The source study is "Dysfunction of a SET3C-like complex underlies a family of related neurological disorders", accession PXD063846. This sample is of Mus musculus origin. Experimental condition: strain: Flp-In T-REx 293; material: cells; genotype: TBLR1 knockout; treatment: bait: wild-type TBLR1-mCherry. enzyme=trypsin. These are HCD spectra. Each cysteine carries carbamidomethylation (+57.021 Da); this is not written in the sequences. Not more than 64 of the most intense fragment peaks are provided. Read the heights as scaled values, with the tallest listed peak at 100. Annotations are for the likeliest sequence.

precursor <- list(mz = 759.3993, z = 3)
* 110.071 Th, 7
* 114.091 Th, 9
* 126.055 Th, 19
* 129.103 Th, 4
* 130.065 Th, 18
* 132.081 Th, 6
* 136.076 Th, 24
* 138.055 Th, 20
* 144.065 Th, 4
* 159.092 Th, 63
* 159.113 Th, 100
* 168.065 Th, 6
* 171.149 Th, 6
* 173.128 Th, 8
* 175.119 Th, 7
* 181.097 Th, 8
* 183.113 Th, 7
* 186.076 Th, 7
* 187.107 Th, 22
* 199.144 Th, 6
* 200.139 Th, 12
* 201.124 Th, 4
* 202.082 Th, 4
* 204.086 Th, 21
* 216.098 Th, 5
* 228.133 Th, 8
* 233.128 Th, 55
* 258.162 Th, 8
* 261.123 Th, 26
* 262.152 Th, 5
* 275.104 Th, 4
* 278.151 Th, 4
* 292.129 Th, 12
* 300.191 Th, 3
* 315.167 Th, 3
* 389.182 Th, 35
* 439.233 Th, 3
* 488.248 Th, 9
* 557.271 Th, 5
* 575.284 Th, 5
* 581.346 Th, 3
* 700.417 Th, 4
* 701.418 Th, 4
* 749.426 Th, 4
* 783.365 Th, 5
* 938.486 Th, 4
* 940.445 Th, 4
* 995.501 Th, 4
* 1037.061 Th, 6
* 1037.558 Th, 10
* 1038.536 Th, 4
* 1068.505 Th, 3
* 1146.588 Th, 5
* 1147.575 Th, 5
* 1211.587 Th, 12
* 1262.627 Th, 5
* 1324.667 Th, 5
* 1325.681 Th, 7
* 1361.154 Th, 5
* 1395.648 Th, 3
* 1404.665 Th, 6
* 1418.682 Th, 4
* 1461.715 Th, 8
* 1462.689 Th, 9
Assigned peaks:
- y_1, 175.119
- y_3, 439.233
- y_6, 783.365
- y_8, 995.501
- y_10, 1211.587
- y_11, 1324.667
- y_12, 1461.715
- b_2, 199.144
- b_3, 300.191
- b_7, 749.426
- a_2, 171.149
- HexNAc fragment oxonium, 138.055
- HexNAc fragment oxonium, 144.065
- HexNAc-2H2O oxonium, 168.065
- HexNAc-H2O oxonium, 186.076
- HexNAc oxonium, 204.086
- Y0²⁺, 1037.061
- immonium H, 110.071
- immonium Y, 136.076
- Y0²⁺+i, 1037.558
- y_11+i, 1325.681
Matches:
#1 VVTLAQHISEVITQDYTR, carrying O-linked sugar of composition HexNAc1 (+203.079 Da) at an undetermined site, probability 90%